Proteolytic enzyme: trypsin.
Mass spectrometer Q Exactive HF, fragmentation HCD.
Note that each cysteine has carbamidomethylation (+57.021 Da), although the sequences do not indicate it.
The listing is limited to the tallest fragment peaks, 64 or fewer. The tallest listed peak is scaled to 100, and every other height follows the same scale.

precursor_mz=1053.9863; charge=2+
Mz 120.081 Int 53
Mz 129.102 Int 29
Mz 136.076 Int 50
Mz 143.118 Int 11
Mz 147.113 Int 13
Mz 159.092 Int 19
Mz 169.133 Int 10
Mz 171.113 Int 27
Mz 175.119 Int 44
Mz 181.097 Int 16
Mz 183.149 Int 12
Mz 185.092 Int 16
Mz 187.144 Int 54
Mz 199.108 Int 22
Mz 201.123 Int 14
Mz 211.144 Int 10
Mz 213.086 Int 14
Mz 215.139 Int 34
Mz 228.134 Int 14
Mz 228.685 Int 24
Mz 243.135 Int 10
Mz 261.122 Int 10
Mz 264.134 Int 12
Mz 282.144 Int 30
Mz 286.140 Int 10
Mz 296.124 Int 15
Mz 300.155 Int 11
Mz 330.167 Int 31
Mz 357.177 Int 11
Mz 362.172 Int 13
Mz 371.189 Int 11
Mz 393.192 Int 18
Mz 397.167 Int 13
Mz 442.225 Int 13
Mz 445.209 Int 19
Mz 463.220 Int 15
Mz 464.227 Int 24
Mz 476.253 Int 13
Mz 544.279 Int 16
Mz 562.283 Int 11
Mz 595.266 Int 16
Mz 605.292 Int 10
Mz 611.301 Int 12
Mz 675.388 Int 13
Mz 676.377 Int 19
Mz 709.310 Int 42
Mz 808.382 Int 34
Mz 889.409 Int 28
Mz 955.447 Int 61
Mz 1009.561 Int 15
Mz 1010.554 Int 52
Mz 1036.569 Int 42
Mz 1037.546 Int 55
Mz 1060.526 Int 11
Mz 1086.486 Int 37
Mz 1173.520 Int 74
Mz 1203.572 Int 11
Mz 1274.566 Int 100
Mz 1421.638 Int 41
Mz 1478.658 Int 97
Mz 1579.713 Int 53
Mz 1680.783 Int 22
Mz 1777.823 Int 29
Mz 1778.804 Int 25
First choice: TLDPTTGFTSMFVNMASMR
Confidence: very high
Chemical formula: C90H143N23O29S3 | Precursor mass error: -0.2 ppm | Bonds covered: 15 of 18 | Observed mass: 2105.958 Da
Peak labels: {"120.081": "imm F", "171.113": "int PT-CO", "175.119": "y1", "181.097": "int PT-H2O", "185.092": "int DP-CO", "187.144": "a2", "199.108": "int PT", "213.086": "int DP", "215.139": "b2", "282.144": "int PTT-H2O", "300.155": "int PTT", "330.167": "b3", "357.177": "int PTTG", "393.192": "y3", "464.227": "y4", "595.266": "y5", "605.292": "int PTTGFT", "611.301": "b6-H2O", "709.310": "y6", "808.382": "y7", "889.409": "y16(2+)", "955.447": "y8", "1086.486": "y9", "1173.520": "y10", "1274.566": "y11", "1421.638": "y12", "1478.658": "y13", "1579.713": "y14", "1777.823": "y16"}